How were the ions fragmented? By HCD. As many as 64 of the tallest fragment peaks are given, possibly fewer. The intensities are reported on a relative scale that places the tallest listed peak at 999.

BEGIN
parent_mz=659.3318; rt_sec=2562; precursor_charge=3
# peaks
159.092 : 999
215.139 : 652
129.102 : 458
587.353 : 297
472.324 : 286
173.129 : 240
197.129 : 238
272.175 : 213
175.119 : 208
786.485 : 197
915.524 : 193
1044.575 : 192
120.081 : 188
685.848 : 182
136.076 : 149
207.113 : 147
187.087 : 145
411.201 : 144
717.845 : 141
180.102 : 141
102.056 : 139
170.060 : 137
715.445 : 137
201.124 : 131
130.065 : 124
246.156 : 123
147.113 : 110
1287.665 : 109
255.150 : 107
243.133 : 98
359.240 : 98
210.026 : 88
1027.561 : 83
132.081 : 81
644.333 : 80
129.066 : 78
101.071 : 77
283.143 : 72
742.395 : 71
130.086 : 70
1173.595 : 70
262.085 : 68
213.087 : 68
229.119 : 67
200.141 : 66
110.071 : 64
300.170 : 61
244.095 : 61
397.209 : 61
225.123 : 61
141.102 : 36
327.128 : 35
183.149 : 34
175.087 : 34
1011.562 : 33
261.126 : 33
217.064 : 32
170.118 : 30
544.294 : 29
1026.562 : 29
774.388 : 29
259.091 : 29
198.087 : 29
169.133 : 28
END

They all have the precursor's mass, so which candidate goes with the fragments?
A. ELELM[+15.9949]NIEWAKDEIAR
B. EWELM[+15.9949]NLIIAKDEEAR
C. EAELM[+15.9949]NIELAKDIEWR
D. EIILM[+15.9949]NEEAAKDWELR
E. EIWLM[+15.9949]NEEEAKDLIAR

Choice E (EIWLM[+15.9949]NEEEAKDLIAR).

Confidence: 99%
Ions assigned: {"y1": 175.119, "y2": 246.156, "y3": 359.240, "y4": 472.324, "y5": 587.353, "y6": 715.445, "y7": 786.485, "y8": 915.524, "y9": 1044.575, "y10": 1173.595, "y11": 1287.665, "y11^2": 644.333, "y12^2": 717.845, "y13^2": 774.388, "b2": 243.133, "y9-18": 1026.562, "y12-64^2": 685.848, "y13-64^2": 742.395, "b2-18": 225.123, "b3-18": 411.201, "a1": 102.056, "a2": 215.139, "AK internal": 200.141, "DL-28 internal": 201.124, "DL internal": 229.119, "NE internal": 244.095, "EE internal": 259.091, "LM[+15.9949] internal": 261.126, "M[+15.9949]N internal": 262.085, "IW-28 internal": 272.175, "IW internal": 300.170, "immonium W": 159.092}